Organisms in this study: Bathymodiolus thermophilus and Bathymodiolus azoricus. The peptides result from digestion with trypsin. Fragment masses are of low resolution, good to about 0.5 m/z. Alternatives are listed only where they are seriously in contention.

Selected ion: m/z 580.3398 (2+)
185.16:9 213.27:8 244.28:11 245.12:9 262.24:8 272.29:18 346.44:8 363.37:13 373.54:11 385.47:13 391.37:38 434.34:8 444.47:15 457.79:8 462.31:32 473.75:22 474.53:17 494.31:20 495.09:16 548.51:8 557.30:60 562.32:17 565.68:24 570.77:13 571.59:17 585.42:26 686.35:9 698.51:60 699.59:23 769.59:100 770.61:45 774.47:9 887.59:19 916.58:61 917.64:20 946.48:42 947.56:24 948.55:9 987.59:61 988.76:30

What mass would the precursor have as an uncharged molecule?
Neutral mass = 2 × (m/z − 1.00728) = 1158.665 Da.

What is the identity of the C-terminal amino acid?
Lysine, K.

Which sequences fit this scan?
#1 TAAFALPLLDK	almost certain, 99%

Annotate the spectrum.
b_3 (244.28), y_2 (262.24), y_7^2 (385.47), b_4 (391.37), a_5 (434.34), b_5 (462.31), y_9^2 (494.31), b_6-18 (557.30), prec-18^2 (571.59), y_5 (585.42), y_6 (698.51), y_6 isotope (699.59), y_7 (769.59), y_7 isotope (770.61), y_8 (916.58), y_8 isotope (917.64), y_9 (987.59), y_9 isotope (988.76)